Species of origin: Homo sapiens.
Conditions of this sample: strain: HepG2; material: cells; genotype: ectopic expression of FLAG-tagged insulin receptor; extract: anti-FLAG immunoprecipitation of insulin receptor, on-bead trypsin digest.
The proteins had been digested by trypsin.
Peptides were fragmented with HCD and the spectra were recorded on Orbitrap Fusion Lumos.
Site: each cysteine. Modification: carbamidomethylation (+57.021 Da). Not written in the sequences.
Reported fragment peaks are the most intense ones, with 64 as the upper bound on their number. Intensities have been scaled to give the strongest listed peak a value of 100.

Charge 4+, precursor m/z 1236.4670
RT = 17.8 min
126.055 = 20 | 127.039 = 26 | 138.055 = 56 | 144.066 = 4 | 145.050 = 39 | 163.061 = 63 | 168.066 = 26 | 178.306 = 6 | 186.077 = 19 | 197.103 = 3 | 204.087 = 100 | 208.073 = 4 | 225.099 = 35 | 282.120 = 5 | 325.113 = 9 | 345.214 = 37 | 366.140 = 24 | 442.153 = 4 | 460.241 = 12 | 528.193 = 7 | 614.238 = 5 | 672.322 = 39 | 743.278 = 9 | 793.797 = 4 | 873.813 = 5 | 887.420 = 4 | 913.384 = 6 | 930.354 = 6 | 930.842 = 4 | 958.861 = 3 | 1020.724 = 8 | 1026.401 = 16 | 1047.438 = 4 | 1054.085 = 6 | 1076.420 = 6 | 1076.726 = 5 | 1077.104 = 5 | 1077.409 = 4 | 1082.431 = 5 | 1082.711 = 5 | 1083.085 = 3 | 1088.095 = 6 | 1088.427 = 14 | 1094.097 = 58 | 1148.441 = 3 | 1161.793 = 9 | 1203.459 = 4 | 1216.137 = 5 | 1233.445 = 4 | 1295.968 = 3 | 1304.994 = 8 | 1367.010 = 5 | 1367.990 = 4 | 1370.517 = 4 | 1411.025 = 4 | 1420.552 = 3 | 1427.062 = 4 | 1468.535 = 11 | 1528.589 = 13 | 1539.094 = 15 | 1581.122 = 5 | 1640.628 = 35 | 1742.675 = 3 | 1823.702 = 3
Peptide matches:
* SHGCTAEGLCCHSECLGN(+1864.63)CSQPDDPTK via the M+1 peak 0.90
Theoretical neutral mass: 4940.8179 Da
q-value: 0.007
Organism: Homo sapiens
Order taken from the database: S1-H2, T5-A6, G8-L9, S13-E14, S20-Q21, P22-D23, P25-K27
Fragment assignments:
204.09	ox HexNAc
1094.10	Y1+++
138.06	ox HexNAc fragment
672.32	y6
345.21	y3
1640.63	Y1++
225.10	b2
168.07	ox HexNAc-2H2O
366.14	ox HexHexNAc
186.08	ox HexNAc-H2O
1026.40	Y0+++
1539.09	Y0++
460.24	y4
1161.79	Y2+++
743.28	b7
528.19	ox Hex2HexNAc
913.38	b9
930.35	b16++
282.12	b3
873.81	b15++
614.24	b6
1367.01	b24++
887.42	y8
144.07	ox HexNAc fragment
442.15	b4
1427.06	y25++
1203.46	b21++
793.80	b14++
1370.52	b12
1047.44	y9
1233.45	b11
958.86	b17++
197.10	a2